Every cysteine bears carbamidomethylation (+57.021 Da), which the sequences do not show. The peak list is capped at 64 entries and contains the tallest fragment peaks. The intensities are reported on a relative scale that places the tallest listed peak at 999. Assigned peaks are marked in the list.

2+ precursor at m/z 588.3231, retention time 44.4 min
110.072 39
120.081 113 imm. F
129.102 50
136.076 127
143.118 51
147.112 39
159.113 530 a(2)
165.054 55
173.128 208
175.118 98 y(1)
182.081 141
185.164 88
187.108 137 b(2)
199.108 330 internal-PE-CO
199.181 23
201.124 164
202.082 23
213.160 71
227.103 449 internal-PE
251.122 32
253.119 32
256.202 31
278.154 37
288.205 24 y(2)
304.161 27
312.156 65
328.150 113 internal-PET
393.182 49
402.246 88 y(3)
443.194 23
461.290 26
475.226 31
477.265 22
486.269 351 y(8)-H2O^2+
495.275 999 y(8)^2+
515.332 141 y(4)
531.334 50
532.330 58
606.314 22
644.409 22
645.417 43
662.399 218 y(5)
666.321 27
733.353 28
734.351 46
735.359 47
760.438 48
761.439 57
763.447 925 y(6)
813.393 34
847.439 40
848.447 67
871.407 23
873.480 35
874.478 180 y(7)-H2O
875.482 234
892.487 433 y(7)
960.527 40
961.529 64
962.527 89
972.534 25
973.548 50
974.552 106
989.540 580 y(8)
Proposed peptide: SVPETFINIR (0.99)
Formula: C53H86N14O16
Calculated mass: 1174.6346 Da
Error: -2.5 ppm
Share of listed intensity explained: 68%
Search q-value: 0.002

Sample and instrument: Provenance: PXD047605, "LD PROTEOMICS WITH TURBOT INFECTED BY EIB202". organism=Scophthalmus maximus. Sample details: material: liver lipid droplets; time: 48 hours post-injection; treatment: PBS injection (control). Enzyme: trypsin. MS2 spectra: HCD, acquired on Q Exactive HF.